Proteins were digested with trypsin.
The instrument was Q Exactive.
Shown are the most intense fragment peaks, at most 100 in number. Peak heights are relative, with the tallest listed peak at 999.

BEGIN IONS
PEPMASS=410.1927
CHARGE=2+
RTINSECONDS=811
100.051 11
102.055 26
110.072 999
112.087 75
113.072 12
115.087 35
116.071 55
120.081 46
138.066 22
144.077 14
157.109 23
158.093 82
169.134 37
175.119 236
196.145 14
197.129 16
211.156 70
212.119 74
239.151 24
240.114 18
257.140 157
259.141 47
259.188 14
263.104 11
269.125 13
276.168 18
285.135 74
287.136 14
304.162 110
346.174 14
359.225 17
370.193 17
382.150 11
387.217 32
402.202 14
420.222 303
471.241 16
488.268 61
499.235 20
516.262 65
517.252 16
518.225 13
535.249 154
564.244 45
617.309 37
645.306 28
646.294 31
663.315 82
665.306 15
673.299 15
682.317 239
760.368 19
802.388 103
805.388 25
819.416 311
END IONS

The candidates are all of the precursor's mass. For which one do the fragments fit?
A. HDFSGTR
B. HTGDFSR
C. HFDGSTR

C - HFDGSTR.

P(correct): 0.99
Fragment matches:
* 175.119 = y1
* 276.168 = y2
* 420.222 = y4
* 535.249 = y5
* 682.317 = y6
* 285.135 = b2
* 157.109 = y1-H2O
* 158.093 = y1-NH3
* 259.141 = y2-NH3
* 346.174 = y3-NH3
* 518.225 = y5-NH3
* 382.150 = b3-H2O
* 257.140 = a2
* 263.104 = FD internal
* 110.072 = immonium H
* 112.087 = immonium R-NH3
* 120.081 = immonium F